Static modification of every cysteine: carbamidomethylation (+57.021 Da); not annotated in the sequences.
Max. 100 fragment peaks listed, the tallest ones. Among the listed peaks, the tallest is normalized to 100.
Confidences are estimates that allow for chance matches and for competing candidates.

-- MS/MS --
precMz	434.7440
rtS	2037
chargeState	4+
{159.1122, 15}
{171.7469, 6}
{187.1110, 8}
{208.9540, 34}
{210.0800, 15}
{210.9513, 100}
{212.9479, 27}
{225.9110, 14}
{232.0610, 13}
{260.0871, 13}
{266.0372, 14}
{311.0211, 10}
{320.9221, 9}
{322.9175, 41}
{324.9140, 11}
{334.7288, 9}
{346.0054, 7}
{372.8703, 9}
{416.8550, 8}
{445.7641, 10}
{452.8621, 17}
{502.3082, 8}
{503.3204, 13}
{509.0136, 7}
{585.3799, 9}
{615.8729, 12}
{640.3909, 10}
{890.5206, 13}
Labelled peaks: 159.11 -> a2; 890.52 -> y8; 503.32 -> y5; 615.87 -> y11²⁺; 445.76 -> y8²⁺; 502.31 -> y9²⁺; 187.11 -> b2
Assignment: VSGDFNLIHIHAITAK
Confidence in the match: fairly confident, 90%
Next best: none found
Modifications: none
Molecular formula: C79H126N22O22
Theoretical neutral mass: 1734.9417 Da
Precursor error: +3.0 ppm
Intensity explained: 17%
Cleavages seen: 5 of 15
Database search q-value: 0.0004
Precursor neutral mass: 1734.947 Da
Order not fixed by the main ion series: V1-S2, G3-F5, N6-L7, H9-H11, A12-K16

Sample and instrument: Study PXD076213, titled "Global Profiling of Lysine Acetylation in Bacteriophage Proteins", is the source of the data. The study profiles lysine acetylation across the proteome of the Acinetobacter baumannii phage vB_AbaM_DLP3. It compares purified phage particles with phage-infected host cells sampled 15 minutes after infection, and tests several protein solubilisation methods (urea, RapiGest, deoxycholate) to improve coverage. SDS lysis with sonication, acetone precipitation, solubilisation in urea, RapiGest or deoxycholate, reduction and alkylation, trypsin digestion, C18 desalting, PTMScan acetyl-lysine immunoaffinity enrichment, LC-MS/MS on a Q Exactive HF. Proteolytic enzyme: trypsin. Note that the data were acquired on Q Exactive HF with HCD fragmentation.